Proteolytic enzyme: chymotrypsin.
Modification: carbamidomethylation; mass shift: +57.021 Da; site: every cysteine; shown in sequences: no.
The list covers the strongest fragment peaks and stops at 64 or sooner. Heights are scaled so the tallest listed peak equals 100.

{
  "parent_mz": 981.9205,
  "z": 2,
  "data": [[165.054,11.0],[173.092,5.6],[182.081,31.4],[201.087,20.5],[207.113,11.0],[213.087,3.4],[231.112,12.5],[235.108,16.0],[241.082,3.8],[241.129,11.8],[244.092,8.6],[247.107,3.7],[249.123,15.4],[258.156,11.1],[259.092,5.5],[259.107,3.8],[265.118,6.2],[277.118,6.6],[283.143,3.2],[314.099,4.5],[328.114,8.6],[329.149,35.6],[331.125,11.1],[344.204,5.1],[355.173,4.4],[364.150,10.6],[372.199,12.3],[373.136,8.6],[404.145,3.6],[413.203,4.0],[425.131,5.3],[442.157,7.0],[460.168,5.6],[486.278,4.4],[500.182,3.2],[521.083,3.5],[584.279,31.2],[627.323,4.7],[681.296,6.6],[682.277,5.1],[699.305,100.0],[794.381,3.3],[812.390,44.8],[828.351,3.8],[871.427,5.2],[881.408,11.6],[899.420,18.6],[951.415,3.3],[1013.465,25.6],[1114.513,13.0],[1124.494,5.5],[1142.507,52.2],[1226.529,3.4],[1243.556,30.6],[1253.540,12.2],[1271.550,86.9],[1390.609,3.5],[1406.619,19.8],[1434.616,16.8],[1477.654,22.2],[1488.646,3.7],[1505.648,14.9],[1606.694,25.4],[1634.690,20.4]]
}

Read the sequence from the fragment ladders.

With m/z 981.9205 and charge 2+, the precursor has a neutral mass of 1961.826 Da.

b ladder from the N-terminus, baseline proton = 1.007:
b2 258.156: +257.149 = possibly E + K, or R + T
b3 372.199: +114.043 = N
b5 584.279: +212.080 = possibly D + P
b6 699.305: +115.026 = D
b7 812.390: +113.085 = L/I
b8 899.420: +87.030 = S
b9 1013.465: +114.045 = N
b10 1142.507: +129.042 = E
b11 1271.550: +129.043 = E
b12 1434.616: +163.066 = Y
b13 1505.648: +71.032 = A
b14 1634.690: +129.042 = E
Step from the final b ion to the whole peptide (MH+ - H2O): 310.13 = possibly F + Y

Putting the steps together: <gap 257.149>N<gap 212.080>DLSNEEYAE<gap 310.13>. This is not a full sequence. Read L as L or I.

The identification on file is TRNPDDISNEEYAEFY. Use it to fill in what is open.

257.149 Da is TR, whose residues add up to 257.149.
212.080 Da is PD, whose residues add up to 212.080.
310.13 Da is FY, whose residues add up to 310.132.
Its calculated mass is 1961.828 Da, and the precursor gives 1961.826.

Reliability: 99%
Fragment matches: b6 = 699.305; b11 = 1271.550; b10 = 1142.507; b7 = 812.390; y2 = 329.149; y1 = 182.081; b5 = 584.279; a11 = 1243.556; b9 = 1013.465; a14 = 1606.694; a13 = 1477.654; AE internal = 201.087; b14 = 1634.690; a12 = 1406.619; b8 = 899.420; b12 = 1434.616; YA internal = 235.108; EF-CO internal = 249.123; b13 = 1505.648; a10 = 1114.513; b3 = 372.199; b11-H2O = 1253.540; b2-NH3 = 241.129; b8-H2O = 881.408; SNE internal = 331.125; b2 = 258.156; YA-CO internal = 207.113; EYA internal = 364.150; PDD internal = 328.114; NE internal = 244.092; NEE internal = 373.136; NPDD internal = 442.157; b6-H2O = 681.296; EF internal = 277.118; AE-CO internal = 173.092; SNEE internal = 460.168; EE internal = 259.092; b10-H2O = 1124.494; a8 = 871.427; a3 = 344.204; b6-NH3 = 682.277; b3-NH3 = 355.173; EF-H2O internal = 259.107; EE-H2O internal = 241.082; PD internal = 213.087; b7-H2O = 794.381